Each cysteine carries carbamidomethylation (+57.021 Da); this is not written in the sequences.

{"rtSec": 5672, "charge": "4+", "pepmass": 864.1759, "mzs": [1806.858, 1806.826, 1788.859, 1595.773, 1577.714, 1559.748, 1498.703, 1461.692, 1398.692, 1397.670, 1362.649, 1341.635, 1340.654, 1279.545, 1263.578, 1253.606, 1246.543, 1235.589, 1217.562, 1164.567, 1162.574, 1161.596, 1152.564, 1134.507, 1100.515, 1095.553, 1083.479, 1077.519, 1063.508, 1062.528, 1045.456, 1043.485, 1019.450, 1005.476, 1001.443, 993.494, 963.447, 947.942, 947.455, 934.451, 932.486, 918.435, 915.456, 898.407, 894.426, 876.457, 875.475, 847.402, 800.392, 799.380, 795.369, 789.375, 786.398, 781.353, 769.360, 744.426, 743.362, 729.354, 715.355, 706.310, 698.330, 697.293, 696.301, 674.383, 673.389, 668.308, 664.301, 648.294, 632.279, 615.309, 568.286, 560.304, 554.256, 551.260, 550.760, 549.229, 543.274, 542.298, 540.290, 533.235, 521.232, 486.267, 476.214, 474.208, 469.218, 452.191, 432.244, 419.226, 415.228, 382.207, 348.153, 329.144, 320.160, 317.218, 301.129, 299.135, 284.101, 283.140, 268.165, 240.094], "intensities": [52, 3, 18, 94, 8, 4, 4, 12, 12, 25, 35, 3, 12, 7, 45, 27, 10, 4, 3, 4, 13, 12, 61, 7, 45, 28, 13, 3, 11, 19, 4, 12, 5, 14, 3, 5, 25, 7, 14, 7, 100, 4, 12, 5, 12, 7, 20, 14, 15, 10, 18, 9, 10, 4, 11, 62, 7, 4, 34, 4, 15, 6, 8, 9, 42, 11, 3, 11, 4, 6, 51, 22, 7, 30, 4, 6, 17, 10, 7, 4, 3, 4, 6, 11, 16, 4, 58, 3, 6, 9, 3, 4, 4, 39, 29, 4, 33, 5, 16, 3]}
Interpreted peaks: int. PAV = 268.165 | int. NPA = 283.140 | b2-NH3 = 284.101 | int. SPN = 299.135 | b2 = 301.129 | y3 = 317.218 | int. GYV = 320.160 | int. AEQ = 329.144 | int. FAE = 348.153 | int. NPAV = 382.207 | int. GYVV = 419.226 | y4 = 432.244 | b4-NH3 = 452.191 | b4 = 469.218 | int. FAEQ = 476.214 | int. PAVFA = 486.267 | a5 = 540.290 | y5-NH3 = 543.274 | b5-NH3 = 551.260 | int. PNPTGS = 554.256 | y5 = 560.304 | b5 = 568.286 | int. PAVFAE = 615.309 | y6 = 673.389 | b6-NH3 = 698.330 | b6 = 715.355 | y7 = 744.426 | b7-NH3 = 769.360 | b7 = 786.398 | y16-H2O++ = 789.375 | y8 = 875.475 | b8-NH3 = 898.407 | y9-NH3 = 915.456 | y9 = 932.486 | y19++ = 947.455 | b9 = 1043.485 | b10-NH3 = 1083.479 | y10 = 1095.553 | b10 = 1100.515 | y11 = 1152.564 | a11 = 1235.589 | b11-NH3 = 1246.543 | y12 = 1253.606 | b11 = 1263.578 | y13 = 1340.654 | b12 = 1362.649 | y14 = 1397.670 | y15 = 1498.703 | y16 = 1595.773 | y18-H2O = 1788.859 | y18 = 1806.858
Suggested sequence: WNPAVFAEQGYVVVSPNPTGSTGYGMALQN(deam)GIK (confidence 0.99)
Modifications: deamidation on N30; Chemical formula: C156H233N39O48S; Matched intensity: 75%; Species: Sordaria macrospora

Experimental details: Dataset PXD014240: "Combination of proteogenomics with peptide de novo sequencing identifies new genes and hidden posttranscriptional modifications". The sample was sourced from Sordaria macrospora. Recorded for this sample: strain: R19027 (wild type); genotype: wild type; genome: PRJNA391581; material: mycelium; time: 7 days; medium: BMM liquid medium; method: trypsin digestion, pH 8. Digestion of the proteins employed trypsin.